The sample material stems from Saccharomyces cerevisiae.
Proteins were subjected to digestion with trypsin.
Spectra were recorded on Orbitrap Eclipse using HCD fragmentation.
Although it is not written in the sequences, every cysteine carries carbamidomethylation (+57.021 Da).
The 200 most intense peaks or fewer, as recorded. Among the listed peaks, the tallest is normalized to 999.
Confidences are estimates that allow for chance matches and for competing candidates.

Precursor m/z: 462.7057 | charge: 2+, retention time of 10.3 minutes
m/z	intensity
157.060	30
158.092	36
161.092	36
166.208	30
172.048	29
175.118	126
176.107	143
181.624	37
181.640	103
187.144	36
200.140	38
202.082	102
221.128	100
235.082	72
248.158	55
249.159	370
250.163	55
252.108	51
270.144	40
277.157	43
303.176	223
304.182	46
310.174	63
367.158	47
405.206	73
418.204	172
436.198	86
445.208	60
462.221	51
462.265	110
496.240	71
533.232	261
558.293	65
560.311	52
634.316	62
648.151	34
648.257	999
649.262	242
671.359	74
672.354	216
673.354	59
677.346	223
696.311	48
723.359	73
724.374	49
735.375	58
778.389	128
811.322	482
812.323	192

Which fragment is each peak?
y6 at 648.257 | y7 at 811.322 | a2 at 249.159 | y5 at 533.232 | y6 iso1 at 649.262 | y3 at 303.176 | y7 iso1 at 812.323 | y4 at 418.204 | y1 at 175.118 | a2 iso1 at 250.163 | y3 iso1 at 304.182 | b2 at 277.157 | y1-NH3 at 158.092

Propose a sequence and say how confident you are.
LYDDDAGR
Estimated probability: 99%
Not ruled out: -

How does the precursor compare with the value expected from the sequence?
m/z calculated: 462.7065. Resulting error: -1.8 ppm.

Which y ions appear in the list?
y1, y3, y4, y5, y6 and y7.

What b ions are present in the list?
b2.